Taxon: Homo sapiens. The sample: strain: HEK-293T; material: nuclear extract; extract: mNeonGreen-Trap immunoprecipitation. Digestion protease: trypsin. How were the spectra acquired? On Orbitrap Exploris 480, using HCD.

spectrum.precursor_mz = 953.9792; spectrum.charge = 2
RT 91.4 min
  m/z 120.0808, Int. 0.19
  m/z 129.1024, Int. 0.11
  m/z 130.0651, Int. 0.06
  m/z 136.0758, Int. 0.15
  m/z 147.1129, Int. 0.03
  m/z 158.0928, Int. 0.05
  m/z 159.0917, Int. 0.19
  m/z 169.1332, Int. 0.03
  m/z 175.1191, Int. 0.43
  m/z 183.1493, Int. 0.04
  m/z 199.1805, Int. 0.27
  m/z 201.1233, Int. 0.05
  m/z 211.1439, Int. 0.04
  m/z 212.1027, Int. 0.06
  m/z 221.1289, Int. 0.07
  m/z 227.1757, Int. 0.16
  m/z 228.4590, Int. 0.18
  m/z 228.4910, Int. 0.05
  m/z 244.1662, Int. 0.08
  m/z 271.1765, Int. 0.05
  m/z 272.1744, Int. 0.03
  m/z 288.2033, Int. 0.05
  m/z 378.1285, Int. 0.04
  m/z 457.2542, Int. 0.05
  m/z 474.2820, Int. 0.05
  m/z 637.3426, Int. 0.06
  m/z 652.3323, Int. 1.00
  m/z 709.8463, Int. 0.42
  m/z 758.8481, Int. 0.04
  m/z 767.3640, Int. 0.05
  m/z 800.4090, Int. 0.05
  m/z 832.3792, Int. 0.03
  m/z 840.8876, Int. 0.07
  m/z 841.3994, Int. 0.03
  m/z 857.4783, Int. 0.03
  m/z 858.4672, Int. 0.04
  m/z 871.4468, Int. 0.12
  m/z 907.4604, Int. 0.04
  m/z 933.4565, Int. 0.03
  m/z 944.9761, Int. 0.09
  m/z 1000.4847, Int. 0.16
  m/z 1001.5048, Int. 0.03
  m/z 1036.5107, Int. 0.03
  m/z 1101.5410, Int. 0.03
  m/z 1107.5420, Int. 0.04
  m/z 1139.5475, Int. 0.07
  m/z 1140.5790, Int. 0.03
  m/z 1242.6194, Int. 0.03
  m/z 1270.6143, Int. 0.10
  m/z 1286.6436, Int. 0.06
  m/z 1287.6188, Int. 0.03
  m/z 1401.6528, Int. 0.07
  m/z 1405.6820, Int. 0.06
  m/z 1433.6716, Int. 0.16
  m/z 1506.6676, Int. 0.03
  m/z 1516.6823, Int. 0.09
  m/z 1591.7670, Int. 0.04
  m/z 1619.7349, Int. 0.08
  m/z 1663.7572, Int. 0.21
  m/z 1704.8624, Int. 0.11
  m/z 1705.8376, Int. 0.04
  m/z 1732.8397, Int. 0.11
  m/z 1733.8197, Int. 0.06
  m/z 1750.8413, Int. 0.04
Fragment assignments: 175.1191 y1 +R, 288.2033 y2 +L, 474.2820 y3 +W, 637.3426 y4 +Y, 800.4090 y5 +Y, 871.4468 y6 +A, 1000.4847 y7 +E, 652.3323 y9^2+ +FR, 709.8463 y10^2+ +D, 767.3640 y11^2+ +D, 840.8876 y12^2+ +F, 227.1757 b2 +II, 907.4604 b7, 1036.5107 b8 +E, 1107.5420 b9 +A, 1270.6143 b10 +Y, 1433.6716 b11 +Y, 1732.8397 b13 +WL, 158.0928 y1-NH3, 271.1765 y2-NH3, 457.2542 y3-NH3, 1286.6436 y9-NH3, 1401.6528 y10-NH3, 1516.6823 y11-NH3, 758.8481 y11-NH3^2+, 1663.7572 y12-NH3, 832.3792 y12-NH3^2+, 199.1805 a2, 1242.6194 a10, 1405.6820 a11, 944.9761 prec-H2O^2+, 378.1285 int. FDD, 120.0808 imm. F, 136.0758 imm. Y, 159.0917 imm. W
Peptide matches: {"IIFDDFREAYYWLR": 0.99}
PTMs: none
Intensity explained: 75%
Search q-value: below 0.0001
Precursor neutral mass: 1905.944 Da
Order not fixed by the main ion series: F6-R7